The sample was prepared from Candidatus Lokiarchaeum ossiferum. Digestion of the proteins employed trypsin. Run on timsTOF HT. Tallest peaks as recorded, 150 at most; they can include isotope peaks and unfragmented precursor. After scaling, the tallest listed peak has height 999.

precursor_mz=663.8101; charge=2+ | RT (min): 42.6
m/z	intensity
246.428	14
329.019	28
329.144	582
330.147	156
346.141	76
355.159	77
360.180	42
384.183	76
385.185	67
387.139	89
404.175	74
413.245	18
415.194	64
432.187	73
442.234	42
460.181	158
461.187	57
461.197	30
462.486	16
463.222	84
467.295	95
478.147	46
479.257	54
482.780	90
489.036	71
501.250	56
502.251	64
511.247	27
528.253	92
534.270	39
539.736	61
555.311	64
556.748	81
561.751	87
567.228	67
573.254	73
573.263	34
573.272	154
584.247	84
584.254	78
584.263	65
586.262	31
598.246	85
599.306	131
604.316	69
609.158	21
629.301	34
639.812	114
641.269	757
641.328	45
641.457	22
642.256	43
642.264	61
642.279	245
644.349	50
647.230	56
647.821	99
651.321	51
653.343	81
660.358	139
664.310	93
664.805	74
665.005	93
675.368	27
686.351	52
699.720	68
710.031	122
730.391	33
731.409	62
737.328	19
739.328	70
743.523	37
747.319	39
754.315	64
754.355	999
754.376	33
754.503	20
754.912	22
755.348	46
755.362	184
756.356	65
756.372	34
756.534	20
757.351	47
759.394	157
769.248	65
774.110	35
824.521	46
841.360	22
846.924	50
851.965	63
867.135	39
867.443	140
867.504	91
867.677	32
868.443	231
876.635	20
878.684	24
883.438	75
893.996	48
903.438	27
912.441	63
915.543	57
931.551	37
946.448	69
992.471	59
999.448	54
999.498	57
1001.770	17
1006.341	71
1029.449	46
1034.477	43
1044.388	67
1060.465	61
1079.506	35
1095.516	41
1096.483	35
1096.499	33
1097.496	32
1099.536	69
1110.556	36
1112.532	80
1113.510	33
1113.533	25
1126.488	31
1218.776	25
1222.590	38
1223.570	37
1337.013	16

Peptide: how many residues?
Its length is 12 residues.

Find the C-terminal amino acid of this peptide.
K, lysine.

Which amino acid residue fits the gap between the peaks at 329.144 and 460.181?
Between the peaks lies a gap of 131.037, matching methionine (M), for which the residue mass is 131.040.

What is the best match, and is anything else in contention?
1. DVNMIIGNGYCK (prob. 99%)

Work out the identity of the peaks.
329.144 -> b3, 330.147 -> b3 13C, 432.187 -> a4, 460.181 -> b4, 461.187 -> b4 13C, 567.228 -> y5-NH3, 573.272 -> b5, 584.247 -> y5, 641.269 -> y6, 686.351 -> b6, 737.328 -> y7-NH3, 754.355 -> y7, 867.443 -> y8, 1060.465 -> b10-NH3, 1095.516 -> y10-NH3, 1112.532 -> y10, 1113.533 -> y10 13C

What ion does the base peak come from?
It is y7 at m/z 754.355: the last 7 residues (IGNGYCK), charge 1+.

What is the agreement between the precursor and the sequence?
Using the theoretical m/z of 663.8127, one obtains an error of -3.9 ppm.

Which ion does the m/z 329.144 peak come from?
Ion: b3. m/z: 329.144. Corresponds to the first 3 residues (DVN), charge 1+.

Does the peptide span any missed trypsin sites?
None were missed.